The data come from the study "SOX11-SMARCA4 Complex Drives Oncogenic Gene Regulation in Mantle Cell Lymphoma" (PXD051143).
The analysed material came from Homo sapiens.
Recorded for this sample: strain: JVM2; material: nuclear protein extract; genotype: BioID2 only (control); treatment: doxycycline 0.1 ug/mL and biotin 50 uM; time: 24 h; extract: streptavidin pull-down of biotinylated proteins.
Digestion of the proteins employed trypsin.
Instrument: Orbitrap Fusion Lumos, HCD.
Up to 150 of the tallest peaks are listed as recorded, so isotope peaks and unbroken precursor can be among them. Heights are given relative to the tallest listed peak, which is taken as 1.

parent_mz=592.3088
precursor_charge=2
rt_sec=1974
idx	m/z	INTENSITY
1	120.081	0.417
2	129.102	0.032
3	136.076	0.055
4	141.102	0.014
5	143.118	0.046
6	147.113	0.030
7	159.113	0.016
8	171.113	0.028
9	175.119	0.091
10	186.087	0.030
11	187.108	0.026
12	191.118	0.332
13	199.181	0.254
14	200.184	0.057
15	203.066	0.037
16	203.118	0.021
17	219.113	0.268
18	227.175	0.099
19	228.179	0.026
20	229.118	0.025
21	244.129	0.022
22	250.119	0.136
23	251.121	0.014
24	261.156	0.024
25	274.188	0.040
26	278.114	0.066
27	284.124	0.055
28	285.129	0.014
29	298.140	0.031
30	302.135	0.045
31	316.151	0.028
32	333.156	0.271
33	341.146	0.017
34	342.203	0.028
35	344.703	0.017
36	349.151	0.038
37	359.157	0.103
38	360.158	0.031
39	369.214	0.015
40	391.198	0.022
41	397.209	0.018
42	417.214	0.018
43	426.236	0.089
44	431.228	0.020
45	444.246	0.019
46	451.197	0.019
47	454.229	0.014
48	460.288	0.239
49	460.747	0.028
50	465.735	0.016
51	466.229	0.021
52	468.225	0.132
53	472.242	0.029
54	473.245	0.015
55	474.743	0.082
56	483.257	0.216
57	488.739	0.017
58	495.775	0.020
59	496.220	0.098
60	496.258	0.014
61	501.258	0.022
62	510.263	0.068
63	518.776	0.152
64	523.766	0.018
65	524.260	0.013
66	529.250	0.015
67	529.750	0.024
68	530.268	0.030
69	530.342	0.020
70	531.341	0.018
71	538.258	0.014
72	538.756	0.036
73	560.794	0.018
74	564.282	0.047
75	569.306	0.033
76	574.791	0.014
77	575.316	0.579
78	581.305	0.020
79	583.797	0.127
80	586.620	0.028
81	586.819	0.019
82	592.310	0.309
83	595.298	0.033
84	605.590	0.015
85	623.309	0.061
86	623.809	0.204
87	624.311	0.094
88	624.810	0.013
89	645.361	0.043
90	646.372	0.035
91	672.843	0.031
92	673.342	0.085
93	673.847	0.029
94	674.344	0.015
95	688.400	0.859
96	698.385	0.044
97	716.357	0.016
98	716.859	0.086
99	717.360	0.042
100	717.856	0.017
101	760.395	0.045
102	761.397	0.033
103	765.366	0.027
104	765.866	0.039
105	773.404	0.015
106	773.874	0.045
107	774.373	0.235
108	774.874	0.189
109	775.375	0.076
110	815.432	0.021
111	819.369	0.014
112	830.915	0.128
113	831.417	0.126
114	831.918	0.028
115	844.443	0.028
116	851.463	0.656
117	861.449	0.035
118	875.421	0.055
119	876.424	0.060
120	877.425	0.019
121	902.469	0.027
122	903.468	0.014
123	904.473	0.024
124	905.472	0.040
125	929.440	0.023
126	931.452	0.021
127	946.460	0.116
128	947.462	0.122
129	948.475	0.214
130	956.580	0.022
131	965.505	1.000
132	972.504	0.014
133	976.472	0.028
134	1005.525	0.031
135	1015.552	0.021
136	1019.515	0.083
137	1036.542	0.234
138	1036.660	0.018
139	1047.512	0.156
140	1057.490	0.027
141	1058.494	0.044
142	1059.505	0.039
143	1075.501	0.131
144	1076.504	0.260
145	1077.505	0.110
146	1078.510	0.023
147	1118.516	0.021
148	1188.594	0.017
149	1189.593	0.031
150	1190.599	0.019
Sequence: FANYIDK(+58.01)VR (leaning, 75%)
Precursor neutral mass: 1182.603 Da
Ions assigned: 175.119 y1 +R, 274.188 y2 +V, 460.288 y3 +K(+58.01), 575.316 y4 +D, 688.400 y5 +I, 344.703 y5^2, 851.463 y6 +Y, 426.236 y6^2, 965.505 y7 +N, 483.257 y7^2, 1036.542 y8 +A, 518.776 y8^2, 219.113 b2 +FA, 333.156 b3 +N, 496.220 b4 +Y, 948.475 y7-17, 474.743 y7-17^2, 1019.515 y8-17, 510.263 y8-17^2, 191.118 a2, 468.225 a4, 583.797 parent-17^2, 592.310 parent^2, 186.087 int(AN), 229.118 int(ID), 250.119 int(NY-28), 278.114 int(NY), 302.135 int(DK(+58.01)), 349.151 int(ANY), 391.198 int(NYI), 120.081 Imm-F, 136.076 Imm-Y, 251.121 int(NY-28) 13C